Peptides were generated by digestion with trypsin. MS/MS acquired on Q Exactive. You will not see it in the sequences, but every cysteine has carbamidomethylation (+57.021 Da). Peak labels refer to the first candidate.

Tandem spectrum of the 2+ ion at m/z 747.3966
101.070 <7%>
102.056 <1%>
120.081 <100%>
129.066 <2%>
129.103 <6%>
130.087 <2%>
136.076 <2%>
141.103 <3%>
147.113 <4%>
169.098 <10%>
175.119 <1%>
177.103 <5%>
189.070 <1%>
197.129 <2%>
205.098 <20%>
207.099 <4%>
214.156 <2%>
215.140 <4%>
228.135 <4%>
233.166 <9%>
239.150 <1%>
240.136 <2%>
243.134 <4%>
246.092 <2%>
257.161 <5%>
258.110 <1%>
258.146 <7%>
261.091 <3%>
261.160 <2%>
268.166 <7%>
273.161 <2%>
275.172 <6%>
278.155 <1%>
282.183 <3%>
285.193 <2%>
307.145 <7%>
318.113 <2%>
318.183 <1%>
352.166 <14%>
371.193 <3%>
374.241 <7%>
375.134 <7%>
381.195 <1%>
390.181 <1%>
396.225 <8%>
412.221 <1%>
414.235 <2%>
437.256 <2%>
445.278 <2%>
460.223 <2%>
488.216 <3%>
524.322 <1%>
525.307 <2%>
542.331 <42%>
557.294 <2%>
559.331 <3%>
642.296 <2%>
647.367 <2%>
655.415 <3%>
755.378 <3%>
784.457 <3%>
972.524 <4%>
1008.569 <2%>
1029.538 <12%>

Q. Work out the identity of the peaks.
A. 147.113 [y(1) +K]; 275.172 [y(2) +Q]; 374.241 [y(3) +V]; 445.278 [y(4) +A]; 542.331 [y(5) +P]; 655.415 [y(6) +I]; 784.457 [y(7) +E]; 972.524 [y(9) +GM]; 1029.538 [y(10) +G]; 205.098 [b(2) +FG]; 352.166 [b(3) +F]; 129.103 [y(1)-H2O]; 130.087 [y(1)-NH3]; 257.161 [y(2)-H2O]; 258.146 [y(2)-NH3]; 525.307 [y(5)-NH3]; 177.103 [a(2)]; 141.103 [int PA-CO]; 169.098 [int PA]; 189.070 [int GM]; 215.140 [int EI-CO]; 228.135 [int VQ]; 233.166 [int FI-CO]; 243.134 [int EI]; 246.092 [int GGM]; 261.091 [int ME]; 261.160 [int FI]; 268.166 [int PAV]; 282.183 [int IPA]; 318.113 [int GME]; 318.183 [int GFI]; 375.134 [int GGME]; 396.225 [int PAVQ]; 101.070 [Imm-Q]; 102.056 [Imm-E]; 120.081 [Imm-F]

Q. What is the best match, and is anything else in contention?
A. {"FGFIGGMEIPAVQK": 0.99}

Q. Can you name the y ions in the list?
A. y1, y2, y3, y4, y5, y6, y7, y9 and y10.

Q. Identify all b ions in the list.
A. b2 and b3.

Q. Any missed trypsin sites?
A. Zero missed sites.

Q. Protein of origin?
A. ABC transporter substrate-binding protein PnrA-like domain-containing protein (HMPREF9195_00118, A0AA87THL6, Treponema medium), residues 170 to 183 (other genes whose proteins hold it: 1).